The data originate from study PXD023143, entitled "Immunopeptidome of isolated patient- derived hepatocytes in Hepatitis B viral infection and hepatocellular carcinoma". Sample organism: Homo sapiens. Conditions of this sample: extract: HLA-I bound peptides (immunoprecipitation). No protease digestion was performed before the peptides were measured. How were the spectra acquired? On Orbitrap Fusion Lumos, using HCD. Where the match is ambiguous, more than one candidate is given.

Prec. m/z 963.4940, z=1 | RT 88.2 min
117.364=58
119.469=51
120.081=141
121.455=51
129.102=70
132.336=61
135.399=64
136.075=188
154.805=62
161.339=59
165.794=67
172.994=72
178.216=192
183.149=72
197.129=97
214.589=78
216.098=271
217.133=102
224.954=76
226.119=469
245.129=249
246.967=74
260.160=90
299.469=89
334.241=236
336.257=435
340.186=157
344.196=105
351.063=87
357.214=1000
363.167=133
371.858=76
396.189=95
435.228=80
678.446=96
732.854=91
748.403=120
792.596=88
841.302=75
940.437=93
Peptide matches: {"SQFPFPQI": "probable"}
Elemental formula: C47H66N10O12 | Mass error: +0.6 ppm | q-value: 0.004 | Protein match: Dystonin (DST, Q03001) | Neutral mass: 962.487 Da
Ion assignments:
* 357.21 = y3
* 216.10 = b2
* 120.08 = imm(F)
* 363.17 = b3
* 748.40 = y6
* 260.16 = y2